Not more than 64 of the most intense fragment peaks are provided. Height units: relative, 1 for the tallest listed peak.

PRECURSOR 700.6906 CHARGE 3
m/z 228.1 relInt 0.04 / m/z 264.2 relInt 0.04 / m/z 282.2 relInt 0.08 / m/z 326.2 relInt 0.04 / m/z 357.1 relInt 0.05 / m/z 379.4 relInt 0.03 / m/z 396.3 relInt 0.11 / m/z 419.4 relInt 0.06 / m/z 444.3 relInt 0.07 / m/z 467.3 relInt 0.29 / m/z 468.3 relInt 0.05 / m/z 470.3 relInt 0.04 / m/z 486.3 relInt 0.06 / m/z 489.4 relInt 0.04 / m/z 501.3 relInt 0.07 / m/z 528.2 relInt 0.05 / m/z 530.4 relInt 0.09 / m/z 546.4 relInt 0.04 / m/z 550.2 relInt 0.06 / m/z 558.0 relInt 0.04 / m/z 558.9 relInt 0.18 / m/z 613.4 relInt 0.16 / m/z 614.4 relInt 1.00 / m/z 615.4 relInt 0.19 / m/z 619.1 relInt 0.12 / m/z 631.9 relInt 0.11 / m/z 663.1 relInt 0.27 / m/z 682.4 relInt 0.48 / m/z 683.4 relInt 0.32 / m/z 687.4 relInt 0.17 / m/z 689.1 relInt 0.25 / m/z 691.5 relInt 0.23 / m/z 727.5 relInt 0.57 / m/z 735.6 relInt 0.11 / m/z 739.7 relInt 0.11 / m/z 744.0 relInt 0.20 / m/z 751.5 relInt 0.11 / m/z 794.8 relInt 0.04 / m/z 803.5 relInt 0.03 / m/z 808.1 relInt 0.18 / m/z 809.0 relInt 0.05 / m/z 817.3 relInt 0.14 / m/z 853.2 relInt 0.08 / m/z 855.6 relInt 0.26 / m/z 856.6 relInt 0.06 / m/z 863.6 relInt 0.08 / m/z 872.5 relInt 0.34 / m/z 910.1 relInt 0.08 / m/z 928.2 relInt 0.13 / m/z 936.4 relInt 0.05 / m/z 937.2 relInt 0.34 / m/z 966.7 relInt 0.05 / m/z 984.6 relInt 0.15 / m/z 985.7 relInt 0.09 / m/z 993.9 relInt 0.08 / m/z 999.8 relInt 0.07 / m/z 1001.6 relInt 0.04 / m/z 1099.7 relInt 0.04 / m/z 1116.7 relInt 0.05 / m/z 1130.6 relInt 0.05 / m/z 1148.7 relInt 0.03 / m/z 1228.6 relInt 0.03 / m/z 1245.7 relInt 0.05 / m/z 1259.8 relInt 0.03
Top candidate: LNEEK(+8)EK(+8)NDEQLFANPR(+10) (confident)
Modified residues: a heavy SILAC label on K5, a heavy SILAC label on K7 and a heavy SILAC label on R17
Matched intensity: 67%
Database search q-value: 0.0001
From protein: DNA ligase (ligA, A6QID2)
Location: 178-194
Taxon: Staphylococcus aureus
Neutral mass: 2099.050 Da
Order taken from the database: K7-N8, P16-R17
Identified fragments:
m/z 228.1 relInt 0.04 annotation b2+ / m/z 264.2 relInt 0.04 annotation y2-H2O+ / m/z 282.2 relInt 0.08 annotation y2+ / m/z 326.2 relInt 0.04 annotation unknown / m/z 357.1 relInt 0.05 annotation b3+ / m/z 379.4 relInt 0.03 annotation y3-NH3+ / m/z 396.3 relInt 0.11 annotation y3+ / m/z 419.4 relInt 0.06 annotation unknown / m/z 444.3 relInt 0.07 annotation unknown / m/z 467.3 relInt 0.29 annotation y4+ / m/z 468.3 relInt 0.05 annotation unknown / m/z 470.3 relInt 0.04 annotation unknown / m/z 486.3 relInt 0.06 annotation b4+ / m/z 489.4 relInt 0.04 annotation unknown / m/z 501.3 relInt 0.07 annotation b8++ / m/z 528.2 relInt 0.05 annotation unknown / m/z 530.4 relInt 0.09 annotation unknown / m/z 546.4 relInt 0.04 annotation unknown / m/z 550.2 relInt 0.06 annotation unknown / m/z 558.0 relInt 0.04 annotation unknown / m/z 558.9 relInt 0.18 annotation b9++ / m/z 613.4 relInt 0.16 annotation unknown / m/z 614.4 relInt 1.00 annotation y5+ / m/z 615.4 relInt 0.19 annotation y5+ M+1 / m/z 619.1 relInt 0.12 annotation unknown / m/z 631.9 relInt 0.11 annotation unknown / m/z 663.1 relInt 0.27 annotation y16+++ / m/z 682.4 relInt 0.48 annotation unknown / m/z 683.4 relInt 0.32 annotation unknown / m/z 687.4 relInt 0.17 annotation b11++ / m/z 689.1 relInt 0.25 annotation unknown / m/z 691.5 relInt 0.23 annotation unknown / m/z 727.5 relInt 0.57 annotation y6+ / m/z 735.6 relInt 0.11 annotation unknown / m/z 739.7 relInt 0.11 annotation y12++ / m/z 744.0 relInt 0.20 annotation b12++ / m/z 751.5 relInt 0.11 annotation b6+ / m/z 794.8 relInt 0.04 annotation unknown / m/z 803.5 relInt 0.03 annotation unknown / m/z 808.1 relInt 0.18 annotation y13++ / m/z 809.0 relInt 0.05 annotation unknown / m/z 817.3 relInt 0.14 annotation b13++ / m/z 853.2 relInt 0.08 annotation b14++ / m/z 855.6 relInt 0.26 annotation y7+ / m/z 856.6 relInt 0.06 annotation y7+ M+1 / m/z 863.6 relInt 0.08 annotation y14-H2O++ / m/z 872.5 relInt 0.34 annotation y14++ / m/z 910.1 relInt 0.08 annotation b15++ / m/z 928.2 relInt 0.13 annotation y15-H2O++ / m/z 936.4 relInt 0.05 annotation unknown / m/z 937.2 relInt 0.34 annotation y15++ / m/z 966.7 relInt 0.05 annotation unknown / m/z 984.6 relInt 0.15 annotation y8+ / m/z 985.7 relInt 0.09 annotation y8+ M+1 / m/z 993.9 relInt 0.08 annotation unknown / m/z 999.8 relInt 0.07 annotation unknown / m/z 1001.6 relInt 0.04 annotation b8+ / m/z 1099.7 relInt 0.04 annotation y9+ / m/z 1116.7 relInt 0.05 annotation b9+ / m/z 1130.6 relInt 0.05 annotation unknown / m/z 1148.7 relInt 0.03 annotation unknown / m/z 1228.6 relInt 0.03 annotation b10-NH3+ / m/z 1245.7 relInt 0.05 annotation b10+ / m/z 1259.8 relInt 0.03 annotation unknown

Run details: Biological source: Staphylococcus aureus subsp. aureus str. Newman. Conditions of this sample: strain: Newman; material: cells; medium: chemically defined medium without methionine; treatment: methionine addition after methionine deprivation; dose: 10 mM methionine. Proteins were cut into peptides with trypsin. Expect fragment mass errors of up to 0.5 m/z.